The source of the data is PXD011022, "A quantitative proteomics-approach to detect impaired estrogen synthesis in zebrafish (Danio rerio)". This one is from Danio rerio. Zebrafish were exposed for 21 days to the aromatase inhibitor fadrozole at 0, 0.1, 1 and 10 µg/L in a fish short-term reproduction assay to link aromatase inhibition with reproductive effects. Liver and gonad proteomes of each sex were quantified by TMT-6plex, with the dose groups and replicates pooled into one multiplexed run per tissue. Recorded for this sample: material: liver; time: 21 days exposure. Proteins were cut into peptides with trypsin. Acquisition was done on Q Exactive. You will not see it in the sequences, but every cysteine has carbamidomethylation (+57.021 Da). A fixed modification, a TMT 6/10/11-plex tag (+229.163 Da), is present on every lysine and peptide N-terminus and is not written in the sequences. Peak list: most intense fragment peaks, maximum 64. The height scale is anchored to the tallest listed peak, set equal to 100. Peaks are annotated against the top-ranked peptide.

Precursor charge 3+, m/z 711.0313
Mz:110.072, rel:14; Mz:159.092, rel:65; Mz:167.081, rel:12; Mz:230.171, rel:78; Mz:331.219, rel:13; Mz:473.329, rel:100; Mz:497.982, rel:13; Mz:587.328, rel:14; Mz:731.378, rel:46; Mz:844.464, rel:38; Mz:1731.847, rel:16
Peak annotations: 473.329 [y2 +PK] | 587.328 [b3 +EID] | 731.378 [b5 +GS] | 844.464 [b6 +I] | 331.219 [a1] | 159.092 [immonium W] | 230.171 [whole tag]
Sequence: EIDGSIWNPNGMDPK [0.90]
PTMs: only the fixed ones
Theoretical neutral mass: 2130.0821 Da
Explained intensity: 87%
Backbone bonds with an ion: 4 of 14
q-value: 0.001
Protein match: glutamate dehydrogenase [NAD(P)(+)] (glud1b, Q6P3L9)
Precursor neutral mass: 2130.072 Da
Residues the ladder does not order: E1-D3, G4-S5, W7-D13, P14-K15